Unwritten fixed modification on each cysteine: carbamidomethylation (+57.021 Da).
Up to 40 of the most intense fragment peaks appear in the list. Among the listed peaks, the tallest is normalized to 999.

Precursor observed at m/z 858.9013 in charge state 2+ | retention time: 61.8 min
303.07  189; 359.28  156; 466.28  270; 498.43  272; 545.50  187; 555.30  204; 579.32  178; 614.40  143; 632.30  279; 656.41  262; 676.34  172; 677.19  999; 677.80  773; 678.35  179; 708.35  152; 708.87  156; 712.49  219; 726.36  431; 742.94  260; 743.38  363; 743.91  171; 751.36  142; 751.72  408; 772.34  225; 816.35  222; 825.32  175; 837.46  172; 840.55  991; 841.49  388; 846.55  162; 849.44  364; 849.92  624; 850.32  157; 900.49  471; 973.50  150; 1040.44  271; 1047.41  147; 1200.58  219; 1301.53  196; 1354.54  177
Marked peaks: 303.07 y_2 +QR, 466.28 y_3 +Y, 579.32 y_4 +L, 726.36 y_5 +M[Oxidation], 825.32 y_6 +V, 1040.44 y_8 +TN, 1200.58 y_9 +C, 1301.53 y_10 +T, 751.72 y_13^2+ +GGS, 677.19 b_7, 708.35 y_5-H2O, 742.94 y_13-H2O^2+, 973.50 b_10-H2O, 849.92 precursor-H2O^2+
Peptide: TLGGSTCTNVM[Oxidation]LYQR
Probability correct: 0.99
Could also be: -
Mods: oxidation on M11
Formula: C70H117N21O25S2
Calculated monoisotopic mass: 1715.7971 Da
Cleavages seen: 9 of 14
From protein: Glucose-methanol-choline oxidoreductase N-terminal domain-containing protein (AB1Y20_016474, A0AB34IGA6)
Residues: 127-141
Measured neutral mass: 1715.788 Da
Order not fixed by the main ion series: T1-L2, G3-S5, T8-N9, Q14-R15

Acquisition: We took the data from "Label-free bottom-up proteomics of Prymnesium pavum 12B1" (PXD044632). Sample organism: Prymnesium parvum. Recorded for this sample: strain: 12B1; material: lyophilized cell pellet; extract: tryptic peptides (urea/SDS lysate). The protein sample was treated with trypsin for digestion. Measured on Orbitrap Fusion (CID). Low-resolution MS/MS; allow 0.5 m/z on fragment masses.